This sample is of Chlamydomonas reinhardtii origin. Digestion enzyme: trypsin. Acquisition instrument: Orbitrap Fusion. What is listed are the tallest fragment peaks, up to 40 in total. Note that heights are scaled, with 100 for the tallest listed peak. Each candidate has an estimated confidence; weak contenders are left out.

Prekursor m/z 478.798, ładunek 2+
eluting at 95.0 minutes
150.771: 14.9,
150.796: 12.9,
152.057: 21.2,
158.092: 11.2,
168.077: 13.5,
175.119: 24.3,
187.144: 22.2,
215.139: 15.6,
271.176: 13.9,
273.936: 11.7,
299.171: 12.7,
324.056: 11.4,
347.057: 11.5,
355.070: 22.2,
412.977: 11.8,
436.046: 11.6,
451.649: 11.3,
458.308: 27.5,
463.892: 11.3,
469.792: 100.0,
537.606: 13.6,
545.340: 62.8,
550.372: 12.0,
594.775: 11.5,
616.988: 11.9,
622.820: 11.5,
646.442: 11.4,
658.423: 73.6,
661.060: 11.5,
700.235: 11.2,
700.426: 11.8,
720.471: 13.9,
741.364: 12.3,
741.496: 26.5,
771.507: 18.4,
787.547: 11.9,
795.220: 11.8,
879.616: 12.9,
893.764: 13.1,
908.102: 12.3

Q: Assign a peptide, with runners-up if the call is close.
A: QGILSGILR (99%)

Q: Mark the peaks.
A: 158.092 [a2], 168.077 [b2-H2O], 175.119 [y1], 271.176 [a3], 299.171 [b3], 458.308 [y4], 469.792 [prec-H2O++], 545.340 [y5], 658.423 [y6], 771.507 [y7]